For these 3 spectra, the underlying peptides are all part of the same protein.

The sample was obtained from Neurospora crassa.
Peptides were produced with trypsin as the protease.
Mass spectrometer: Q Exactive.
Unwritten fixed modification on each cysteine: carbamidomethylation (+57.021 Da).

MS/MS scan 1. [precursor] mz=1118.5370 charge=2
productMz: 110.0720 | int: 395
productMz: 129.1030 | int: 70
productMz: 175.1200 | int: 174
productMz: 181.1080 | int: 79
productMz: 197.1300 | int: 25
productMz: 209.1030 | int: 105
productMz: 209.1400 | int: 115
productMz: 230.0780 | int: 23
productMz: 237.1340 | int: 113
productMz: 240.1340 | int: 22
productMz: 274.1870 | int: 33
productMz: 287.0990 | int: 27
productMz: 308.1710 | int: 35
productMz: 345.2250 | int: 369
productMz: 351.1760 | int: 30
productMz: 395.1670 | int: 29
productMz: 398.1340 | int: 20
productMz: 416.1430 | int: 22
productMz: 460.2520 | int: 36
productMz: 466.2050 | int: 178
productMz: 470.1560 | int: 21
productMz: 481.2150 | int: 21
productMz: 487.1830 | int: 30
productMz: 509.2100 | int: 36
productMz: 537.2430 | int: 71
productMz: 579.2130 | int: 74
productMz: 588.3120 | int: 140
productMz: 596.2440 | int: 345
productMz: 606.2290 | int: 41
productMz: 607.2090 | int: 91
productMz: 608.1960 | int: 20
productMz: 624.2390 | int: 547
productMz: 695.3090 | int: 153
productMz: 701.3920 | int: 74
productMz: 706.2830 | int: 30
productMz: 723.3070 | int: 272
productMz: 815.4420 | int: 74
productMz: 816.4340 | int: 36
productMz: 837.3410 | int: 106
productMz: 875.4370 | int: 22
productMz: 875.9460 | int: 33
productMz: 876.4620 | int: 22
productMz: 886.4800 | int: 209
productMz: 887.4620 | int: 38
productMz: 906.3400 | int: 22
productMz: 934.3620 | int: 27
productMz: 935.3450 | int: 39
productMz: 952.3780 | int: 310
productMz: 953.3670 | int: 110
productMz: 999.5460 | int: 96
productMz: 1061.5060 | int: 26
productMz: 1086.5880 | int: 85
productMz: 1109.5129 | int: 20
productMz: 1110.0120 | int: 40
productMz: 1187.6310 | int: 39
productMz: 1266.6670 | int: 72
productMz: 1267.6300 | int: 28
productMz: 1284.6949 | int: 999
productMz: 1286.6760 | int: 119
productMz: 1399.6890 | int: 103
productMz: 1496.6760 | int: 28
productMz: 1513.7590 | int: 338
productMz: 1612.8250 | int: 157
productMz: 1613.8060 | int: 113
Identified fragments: y1+ +R at 175.1200, y2+ +V at 274.1870, y3+ +A at 345.2250, y4+ +D at 460.2520, y5+ +Q at 588.3120, y6+ +I at 701.3920, y7+ +N at 815.4420, y8+ +A at 886.4800, y9+ +I at 999.5460, y10+ +S at 1086.5880, y11+ +T at 1187.6310, y12+ +P at 1284.6949, y14+ +ND at 1513.7590, y15+ +V at 1612.8250, y16++ +H at 875.4370, b2+ +DN at 230.0780, b3+ +G at 287.0990, b4+ +E at 416.1430, b5+ +A at 487.1830, b6+ +H at 624.2390, b7+ +V at 723.3070, b8+ +N at 837.3410, b9+ +D at 952.3780, y12-H2O+ at 1266.6670, b4-H2O+ at 398.1340, b5-NH3+ at 470.1560, b6-H2O+ at 606.2290, b6-NH3+ at 607.2090, b7-NH3+ at 706.2830, b9-H2O+ at 934.3620, b9-NH3+ at 935.3450, a6+ at 596.2440, a7+ at 695.3090, precursor-H2O++ at 1109.5129, precursor-NH3++ at 1110.0120, AH-CO internal at 181.1080, AH internal at 209.1030, HV-CO internal at 209.1400, HV internal at 237.1340, AHV internal at 308.1710, HVN internal at 351.1760, GEAH internal at 395.1670, HVND internal at 466.2050, imm. H at 110.0720, y16++ 13C at 875.9460
Potential peptides:
* DNGEAHVNDPTSIANIQDAVR (99%)

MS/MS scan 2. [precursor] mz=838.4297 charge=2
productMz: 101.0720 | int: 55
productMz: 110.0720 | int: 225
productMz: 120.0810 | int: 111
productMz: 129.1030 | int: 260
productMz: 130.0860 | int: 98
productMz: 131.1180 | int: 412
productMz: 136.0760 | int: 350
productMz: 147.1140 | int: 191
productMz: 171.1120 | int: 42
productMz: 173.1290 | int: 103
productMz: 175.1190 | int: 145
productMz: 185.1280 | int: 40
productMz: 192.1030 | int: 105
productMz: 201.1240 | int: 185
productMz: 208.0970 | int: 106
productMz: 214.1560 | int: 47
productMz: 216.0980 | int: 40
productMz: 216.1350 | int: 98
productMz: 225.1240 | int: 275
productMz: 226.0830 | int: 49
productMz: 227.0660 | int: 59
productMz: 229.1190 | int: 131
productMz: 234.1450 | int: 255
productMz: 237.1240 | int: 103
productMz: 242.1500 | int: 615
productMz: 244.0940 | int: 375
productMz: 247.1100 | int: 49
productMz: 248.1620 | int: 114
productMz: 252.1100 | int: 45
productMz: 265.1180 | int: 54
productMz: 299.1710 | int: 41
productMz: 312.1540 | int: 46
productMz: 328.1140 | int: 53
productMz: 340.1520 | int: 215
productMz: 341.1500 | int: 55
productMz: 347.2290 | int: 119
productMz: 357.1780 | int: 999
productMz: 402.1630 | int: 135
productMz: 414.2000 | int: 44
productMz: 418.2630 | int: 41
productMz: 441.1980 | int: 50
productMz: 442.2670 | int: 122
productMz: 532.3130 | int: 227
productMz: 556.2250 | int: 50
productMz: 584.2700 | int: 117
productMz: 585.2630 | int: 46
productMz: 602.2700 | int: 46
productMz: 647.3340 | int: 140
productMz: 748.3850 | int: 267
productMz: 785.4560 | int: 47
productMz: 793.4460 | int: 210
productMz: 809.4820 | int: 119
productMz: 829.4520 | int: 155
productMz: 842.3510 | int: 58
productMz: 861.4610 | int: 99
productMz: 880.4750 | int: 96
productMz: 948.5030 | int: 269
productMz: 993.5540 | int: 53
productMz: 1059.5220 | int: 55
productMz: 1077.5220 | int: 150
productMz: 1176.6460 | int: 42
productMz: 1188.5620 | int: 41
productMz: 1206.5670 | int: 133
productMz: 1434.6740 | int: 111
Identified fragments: y1+ +K at 147.1140, y2+ +S at 234.1450, y3+ +I at 347.2290, y4+ +A at 418.2630, y5+ +N at 532.3130, y6+ +D at 647.3340, y7+ +T at 748.3850, y8+ +I at 861.4610, y9+ +S at 948.5030, y10+ +E at 1077.5220, y11+ +E at 1206.5670, y13+ +DI at 1434.6740, b2+ +LQ at 242.1500, b3+ +D at 357.1780, y1-H2O+ at 129.1030, y1-NH3+ at 130.0860, y2-H2O+ at 216.1350, y10-H2O+ at 1059.5220, y11-H2O+ at 1188.5620, b2-NH3+ at 225.1240, b3-NH3+ at 340.1520, a2+ at 214.1560, SI-CO internal at 173.1290, AI internal at 185.1280, SI internal at 201.1240, QD-CO internal at 216.0980, DI internal at 229.1190, QD internal at 244.0940, NAI internal at 299.1710, TDNA internal at 402.1630, DNAI internal at 414.2000, imm. Q at 101.0720
Potential peptides:
* LQDIEESITDNAISK (90%)

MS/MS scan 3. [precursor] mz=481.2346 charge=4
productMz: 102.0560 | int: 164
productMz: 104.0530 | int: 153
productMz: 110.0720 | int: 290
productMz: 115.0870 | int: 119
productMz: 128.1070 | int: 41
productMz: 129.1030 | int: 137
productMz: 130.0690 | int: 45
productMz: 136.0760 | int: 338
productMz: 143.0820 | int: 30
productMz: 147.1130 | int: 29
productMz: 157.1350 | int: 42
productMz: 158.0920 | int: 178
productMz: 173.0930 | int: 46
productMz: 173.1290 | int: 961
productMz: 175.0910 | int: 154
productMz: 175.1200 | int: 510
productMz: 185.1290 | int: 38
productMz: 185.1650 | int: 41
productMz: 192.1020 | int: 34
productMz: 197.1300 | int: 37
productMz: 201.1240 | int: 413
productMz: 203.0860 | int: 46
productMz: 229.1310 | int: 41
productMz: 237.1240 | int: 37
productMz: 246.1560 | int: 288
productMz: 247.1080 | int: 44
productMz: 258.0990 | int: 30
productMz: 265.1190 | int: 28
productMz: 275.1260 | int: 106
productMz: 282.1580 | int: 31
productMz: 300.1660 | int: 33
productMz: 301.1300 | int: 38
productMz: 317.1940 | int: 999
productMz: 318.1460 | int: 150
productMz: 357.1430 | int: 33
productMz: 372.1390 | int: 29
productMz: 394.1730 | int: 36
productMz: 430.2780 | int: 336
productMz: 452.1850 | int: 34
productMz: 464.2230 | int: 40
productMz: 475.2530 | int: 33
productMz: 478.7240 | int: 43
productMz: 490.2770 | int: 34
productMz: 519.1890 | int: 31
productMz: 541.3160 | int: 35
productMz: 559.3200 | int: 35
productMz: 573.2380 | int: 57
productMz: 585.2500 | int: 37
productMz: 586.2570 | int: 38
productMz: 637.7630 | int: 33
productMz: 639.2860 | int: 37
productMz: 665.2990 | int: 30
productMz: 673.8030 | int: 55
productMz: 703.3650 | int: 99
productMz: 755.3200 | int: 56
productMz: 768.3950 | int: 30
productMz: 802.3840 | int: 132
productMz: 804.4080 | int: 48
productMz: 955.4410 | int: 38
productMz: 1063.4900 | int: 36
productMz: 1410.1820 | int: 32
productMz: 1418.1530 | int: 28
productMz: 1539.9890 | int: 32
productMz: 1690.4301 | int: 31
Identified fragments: y1+ +R at 175.1200, y2+ +A at 246.1560, y3+ +A at 317.1940, y4+ +L at 430.2780, y5+ +E at 559.3200, b2+ +SL at 201.1240, b8+ at 955.4410, y1-NH3+ at 158.0920, y2-NH3+ at 229.1310, y3-NH3+ at 300.1660, y5-H2O+ at 541.3160, a2+ at 173.1290, AA-CO internal at 115.0870, AA internal at 143.0820, LA-CO internal at 157.1350, LA internal at 185.1290, YT-CO internal at 237.1240, YT-H2O internal at 247.1080, YT internal at 265.1190, HH internal at 275.1260, HY internal at 301.1300, imm. E at 102.0560, imm. H at 110.0720, imm. Y at 136.0760
Potential peptides:
* SLVEDHHHYTGSELAAR (99%)

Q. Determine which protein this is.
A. Glutamate synthase [NADH] (en(am)-2, V5IN94).